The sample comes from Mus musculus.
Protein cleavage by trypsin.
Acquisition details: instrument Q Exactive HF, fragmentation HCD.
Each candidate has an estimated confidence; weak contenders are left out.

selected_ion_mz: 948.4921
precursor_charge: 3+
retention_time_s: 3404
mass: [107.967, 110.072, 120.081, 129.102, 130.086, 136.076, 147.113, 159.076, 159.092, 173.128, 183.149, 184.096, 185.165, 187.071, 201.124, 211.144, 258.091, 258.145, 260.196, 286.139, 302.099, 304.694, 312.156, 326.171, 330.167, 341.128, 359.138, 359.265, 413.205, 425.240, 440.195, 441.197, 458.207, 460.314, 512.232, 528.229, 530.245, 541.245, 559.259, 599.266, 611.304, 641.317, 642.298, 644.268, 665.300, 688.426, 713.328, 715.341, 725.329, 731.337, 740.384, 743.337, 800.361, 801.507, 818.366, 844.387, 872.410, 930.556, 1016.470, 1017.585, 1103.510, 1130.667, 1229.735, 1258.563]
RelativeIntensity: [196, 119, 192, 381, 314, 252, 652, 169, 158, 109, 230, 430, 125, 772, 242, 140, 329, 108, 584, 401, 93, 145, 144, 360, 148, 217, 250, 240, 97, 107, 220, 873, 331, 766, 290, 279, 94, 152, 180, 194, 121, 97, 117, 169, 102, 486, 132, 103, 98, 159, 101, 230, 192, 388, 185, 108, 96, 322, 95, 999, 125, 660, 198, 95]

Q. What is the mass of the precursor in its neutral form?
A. 2842.454 Da, calculated as (m/z − 1.00728) × 3.

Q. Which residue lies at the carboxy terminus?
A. Lysine (K)

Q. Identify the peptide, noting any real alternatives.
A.
- GEVPC[Carbamidomethyl]TVTTASPLDDAVLSELK[Succinyl]TVLK | 0.99

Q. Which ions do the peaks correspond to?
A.
ion	m/z
y(1)-H2O	129.102
y(1)-NH3	130.086
y(1)	147.113
a(2)	159.076
int. TV-CO	173.128
int. PL-CO	183.149
b(2)	187.071
int. TV	201.124
int. PL	211.144
int. PC[Carbamidomethyl]	258.091
a(3)	258.145
y(2)	260.196
b(3)	286.139
int. DDA	302.099
int. K[Succinyl]T-H2O	312.156
int. EVP	326.171
int. K[Succinyl]T	330.167
int. PC[Carbamidomethyl]T-H2O	341.128
int. PC[Carbamidomethyl]T	359.138
y(3)	359.265
int. SPLD	413.205
int. PLDD	441.197
int. VPC[Carbamidomethyl]T	458.207
y(4)	460.314
int. PLDDA	512.232
int. PLDDAV	611.304
b(6)	644.268
y(5)	688.426
a(7)	715.341
b(7)-H2O	725.329
b(7)	743.337
y(6)	801.507
b(8)	844.387
y(7)	930.556
b(10)	1016.470
y(8)	1017.585
b(11)	1103.510
y(9)	1130.667
y(10)	1229.735

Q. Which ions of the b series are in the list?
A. b2, b3, b6, b7, b8, b10 and b11.

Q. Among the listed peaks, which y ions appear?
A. y1, y2, y3, y4, y5, y6, y7, y8, y9 and y10.

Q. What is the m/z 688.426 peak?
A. The ion y(5) gives the peak at m/z 688.426; it corresponds to the last 5 residues (KTVLK), charge 1+.

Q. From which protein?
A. ATP synthase peripheral stalk subunit OSCP, mitochondrial (Atp5po, Q9DB20), residues 137 to 162.